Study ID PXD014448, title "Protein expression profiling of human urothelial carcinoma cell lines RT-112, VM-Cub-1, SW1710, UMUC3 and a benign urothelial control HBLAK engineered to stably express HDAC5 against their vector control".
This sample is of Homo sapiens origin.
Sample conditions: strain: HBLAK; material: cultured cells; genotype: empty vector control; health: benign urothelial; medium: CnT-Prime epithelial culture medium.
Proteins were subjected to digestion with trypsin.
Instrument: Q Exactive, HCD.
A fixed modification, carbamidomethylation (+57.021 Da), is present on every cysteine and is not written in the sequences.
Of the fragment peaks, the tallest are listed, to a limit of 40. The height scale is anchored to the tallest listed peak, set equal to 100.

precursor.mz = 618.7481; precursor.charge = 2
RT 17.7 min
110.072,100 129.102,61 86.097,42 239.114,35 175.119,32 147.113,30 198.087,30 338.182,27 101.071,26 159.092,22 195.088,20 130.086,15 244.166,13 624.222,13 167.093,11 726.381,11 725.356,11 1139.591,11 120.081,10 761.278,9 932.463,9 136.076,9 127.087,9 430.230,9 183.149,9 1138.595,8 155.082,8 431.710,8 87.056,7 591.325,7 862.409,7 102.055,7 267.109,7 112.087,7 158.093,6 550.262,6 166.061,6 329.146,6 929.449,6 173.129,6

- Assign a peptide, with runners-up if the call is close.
  1. VNDFHCECR, 99%

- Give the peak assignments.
  175.119 y1, 624.222 y4, 761.278 y5, 329.146 b3, 158.093 y1-17, 87.056 Imm-N, 102.055 Imm-E, 110.072 Imm-H, 112.087 Imm-R-17, 120.081 Imm-F

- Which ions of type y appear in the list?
  y1, y4 and y5.

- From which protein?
  Neurogenic locus notch homolog protein 1 (NOTCH1, P46531), residues 1288 to 1296.